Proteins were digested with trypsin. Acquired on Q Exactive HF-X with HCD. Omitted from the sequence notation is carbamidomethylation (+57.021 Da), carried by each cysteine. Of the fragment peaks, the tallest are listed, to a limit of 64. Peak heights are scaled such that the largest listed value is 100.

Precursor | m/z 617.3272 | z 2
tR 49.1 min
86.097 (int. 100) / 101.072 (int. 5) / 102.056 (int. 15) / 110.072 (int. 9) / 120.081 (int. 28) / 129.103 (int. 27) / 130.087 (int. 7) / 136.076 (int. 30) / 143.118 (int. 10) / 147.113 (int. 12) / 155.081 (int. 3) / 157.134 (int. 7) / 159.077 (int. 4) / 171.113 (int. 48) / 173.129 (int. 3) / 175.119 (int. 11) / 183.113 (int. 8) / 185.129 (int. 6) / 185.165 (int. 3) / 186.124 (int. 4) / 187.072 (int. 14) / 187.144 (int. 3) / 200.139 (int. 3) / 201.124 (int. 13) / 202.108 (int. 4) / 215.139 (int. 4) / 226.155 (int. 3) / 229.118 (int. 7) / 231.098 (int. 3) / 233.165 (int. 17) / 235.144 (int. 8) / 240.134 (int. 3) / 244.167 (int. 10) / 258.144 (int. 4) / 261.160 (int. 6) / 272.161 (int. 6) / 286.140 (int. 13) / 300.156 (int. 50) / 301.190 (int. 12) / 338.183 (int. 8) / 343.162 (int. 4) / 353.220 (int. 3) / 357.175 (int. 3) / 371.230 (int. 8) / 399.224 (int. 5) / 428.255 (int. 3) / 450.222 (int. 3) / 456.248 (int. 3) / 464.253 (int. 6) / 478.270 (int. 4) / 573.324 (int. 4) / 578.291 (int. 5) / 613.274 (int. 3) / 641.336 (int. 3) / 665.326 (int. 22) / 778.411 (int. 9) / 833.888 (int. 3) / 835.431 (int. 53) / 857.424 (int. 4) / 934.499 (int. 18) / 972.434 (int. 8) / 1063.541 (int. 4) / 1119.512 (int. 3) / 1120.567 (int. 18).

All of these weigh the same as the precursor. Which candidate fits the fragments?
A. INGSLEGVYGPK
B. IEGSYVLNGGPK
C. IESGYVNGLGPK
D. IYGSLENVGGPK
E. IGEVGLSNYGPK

IGEVGLSNYGPK, choice E.

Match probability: 99%
Peak identities: 86.097 (imm. L/I); 102.056 (imm. E); 129.103 (y1-18); 130.087 (y1-17); 136.076 (imm. Y); 143.118 (a2); 147.113 (y1); 155.081 (internal GP); 159.077 (internal GE-28); 171.113 (b2); 173.129 (internal LS-28); 183.113 (internal LS-18); 187.072 (internal GE); 201.124 (internal LS); 226.155 (y2-18); 229.118 (internal EV); 240.134 (internal GLS-18); 244.167 (y2); 258.144 (internal GLS); 272.161 (a3); 286.140 (internal GEV); 300.156 (b3); 301.190 (y3); 343.162 (internal GEVG); 371.230 (a4); 399.224 (b4); 456.248 (b5); 464.253 (y4); 578.291 (y5); 665.326 (y6); 778.411 (y7); 835.431 (y8); 934.499 (y9); 1063.541 (y10); 1120.567 (y11)